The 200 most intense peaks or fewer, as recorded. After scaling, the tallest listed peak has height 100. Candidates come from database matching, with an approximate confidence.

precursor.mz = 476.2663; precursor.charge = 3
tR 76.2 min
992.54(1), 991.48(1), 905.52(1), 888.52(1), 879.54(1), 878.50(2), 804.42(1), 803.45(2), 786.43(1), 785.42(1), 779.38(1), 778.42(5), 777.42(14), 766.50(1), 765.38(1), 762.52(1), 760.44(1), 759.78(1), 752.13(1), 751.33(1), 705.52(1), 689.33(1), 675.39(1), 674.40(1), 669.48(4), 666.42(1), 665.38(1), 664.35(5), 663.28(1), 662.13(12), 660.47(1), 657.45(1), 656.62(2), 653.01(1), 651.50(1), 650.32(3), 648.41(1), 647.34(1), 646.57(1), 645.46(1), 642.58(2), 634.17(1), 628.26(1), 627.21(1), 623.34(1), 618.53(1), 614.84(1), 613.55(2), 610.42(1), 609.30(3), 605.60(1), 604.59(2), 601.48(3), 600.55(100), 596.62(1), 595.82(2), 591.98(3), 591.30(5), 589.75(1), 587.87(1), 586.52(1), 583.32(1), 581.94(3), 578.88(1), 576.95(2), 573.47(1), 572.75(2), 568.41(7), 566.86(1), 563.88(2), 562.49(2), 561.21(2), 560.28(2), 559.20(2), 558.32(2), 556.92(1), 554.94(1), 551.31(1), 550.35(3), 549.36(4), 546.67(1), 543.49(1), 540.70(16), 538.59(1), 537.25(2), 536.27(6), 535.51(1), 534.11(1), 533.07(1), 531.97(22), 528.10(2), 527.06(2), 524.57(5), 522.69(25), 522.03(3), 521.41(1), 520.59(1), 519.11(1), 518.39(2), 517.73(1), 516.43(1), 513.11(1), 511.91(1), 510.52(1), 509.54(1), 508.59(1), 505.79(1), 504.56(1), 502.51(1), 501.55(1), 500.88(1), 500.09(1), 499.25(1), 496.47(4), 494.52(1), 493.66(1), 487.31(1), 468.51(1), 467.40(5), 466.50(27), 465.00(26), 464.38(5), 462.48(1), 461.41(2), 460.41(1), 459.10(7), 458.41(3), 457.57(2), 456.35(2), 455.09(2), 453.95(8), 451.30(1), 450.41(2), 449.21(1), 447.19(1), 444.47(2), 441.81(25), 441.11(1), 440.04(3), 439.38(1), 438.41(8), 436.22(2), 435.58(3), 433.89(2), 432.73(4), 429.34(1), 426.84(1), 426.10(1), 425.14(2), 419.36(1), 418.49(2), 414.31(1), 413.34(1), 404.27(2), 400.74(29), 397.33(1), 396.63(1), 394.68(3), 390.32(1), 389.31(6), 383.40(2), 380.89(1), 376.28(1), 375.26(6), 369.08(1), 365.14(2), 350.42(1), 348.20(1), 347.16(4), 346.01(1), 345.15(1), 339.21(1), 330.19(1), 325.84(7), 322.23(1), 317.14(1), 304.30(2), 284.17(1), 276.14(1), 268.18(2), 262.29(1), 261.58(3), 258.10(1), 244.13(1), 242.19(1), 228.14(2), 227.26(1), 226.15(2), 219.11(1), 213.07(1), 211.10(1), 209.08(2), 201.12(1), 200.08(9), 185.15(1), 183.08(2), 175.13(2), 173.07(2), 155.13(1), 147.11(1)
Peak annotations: y(2) +ER at 304.30 | y(3) +A at 375.26 | y(5) +KF at 650.32 | y(6)^2+ +D at 383.40 | y(8)^2+ +II at 496.47 | y(9)^2+ +A at 531.97 | y(10)^2+ +H at 600.55 | y(10)^3+ at 400.74 | b(2) +NI at 228.14 | b(5) +HAI at 549.36 | b(6) +I at 662.13 | b(7) +D at 777.42 | b(7)^2+ at 389.31 | b(3)-H2O at 347.16 | a(2) at 200.08 | y(3) iso1 at 376.28 | y(5) iso1 at 651.50 | b(6) iso1 at 663.28 | b(7) iso1 at 778.42
Top hit: NIHAIIDKFAER
Est. probability: 99%
Modified residues: none; Error: +3.0 ppm; Matched intensity: 36%; Precursor neutral mass: 1425.777 Da; Stretches of unproven order: N1-I2, K8-F9, E11-R12

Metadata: Sample origin: Lathyrus oleraceus. Experimental condition: strain: k-3358 (low responsive); material: root; treatment: non-inoculated control; time: 4 weeks growth; medium: non-sterile soil. Proteins were proteolysed with trypsin. Fragmentation was carried out by CID, with LTQ Orbitrap as the instrument. Fragment masses are of low resolution, good to about 0.5 m/z.